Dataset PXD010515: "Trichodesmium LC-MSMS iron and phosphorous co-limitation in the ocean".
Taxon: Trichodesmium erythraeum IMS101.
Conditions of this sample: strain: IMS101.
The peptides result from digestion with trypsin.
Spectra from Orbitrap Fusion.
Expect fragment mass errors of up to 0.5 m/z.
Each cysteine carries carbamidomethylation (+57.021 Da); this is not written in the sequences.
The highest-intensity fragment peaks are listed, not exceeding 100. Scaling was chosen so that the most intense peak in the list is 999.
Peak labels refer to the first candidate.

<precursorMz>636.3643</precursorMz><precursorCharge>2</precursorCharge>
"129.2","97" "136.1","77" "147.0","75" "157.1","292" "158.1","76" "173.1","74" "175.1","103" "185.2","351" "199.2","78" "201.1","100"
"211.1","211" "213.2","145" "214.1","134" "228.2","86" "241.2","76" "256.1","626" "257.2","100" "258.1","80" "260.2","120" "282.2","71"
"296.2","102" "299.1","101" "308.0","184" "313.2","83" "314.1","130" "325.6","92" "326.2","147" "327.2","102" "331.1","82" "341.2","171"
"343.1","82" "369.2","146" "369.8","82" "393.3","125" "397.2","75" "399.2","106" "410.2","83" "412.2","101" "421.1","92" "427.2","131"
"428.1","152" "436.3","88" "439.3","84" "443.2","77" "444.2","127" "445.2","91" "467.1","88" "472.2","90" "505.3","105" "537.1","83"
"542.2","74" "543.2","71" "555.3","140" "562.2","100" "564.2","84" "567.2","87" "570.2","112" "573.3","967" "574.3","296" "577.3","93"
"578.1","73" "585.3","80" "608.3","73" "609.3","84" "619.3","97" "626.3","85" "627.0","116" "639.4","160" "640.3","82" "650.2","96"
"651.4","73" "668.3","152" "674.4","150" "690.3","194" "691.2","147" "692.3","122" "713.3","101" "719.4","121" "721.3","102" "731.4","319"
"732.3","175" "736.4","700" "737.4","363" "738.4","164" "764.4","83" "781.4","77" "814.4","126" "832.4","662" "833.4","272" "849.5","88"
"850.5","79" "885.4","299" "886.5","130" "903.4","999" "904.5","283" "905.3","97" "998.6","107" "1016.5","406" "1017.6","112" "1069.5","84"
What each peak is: y1 +K (147.0), y2 +L (260.2), y5 +PSE (573.3), y6 +T (674.4), y7 +G (731.4), y8 +T (832.4), y9 +A (903.4), y10 +I (1016.5), y12^2 +VV (608.3), b2 +GV (157.1), b3 +V (256.1), b4 +I (369.2), y5-H2O (555.3), y7-H2O (713.3), y8-H2O (814.4), y9-H2O (885.4), y9-H2O^2 (443.2), y10-H2O (998.6), a3 (228.2), a5 (412.2), y5 13C (574.3), y7 13C (732.3), y8 13C (833.4), y9-H2O 13C (886.5), y9 13C (904.5), y10 13C (1017.6)
Plausible peptides:
#1 GVVIATGTPSELK (high, 99%)
Modified residues: none
Calculated monoisotopic mass: 1270.7133 Da
Precursor error: +0.6 ppm
Matched intensity: 45%
Protein: Daunorubicin resistance ABC transporter ATPase subunit (Tery_4160, Q10X58)
Measured neutral mass: 1270.714 Da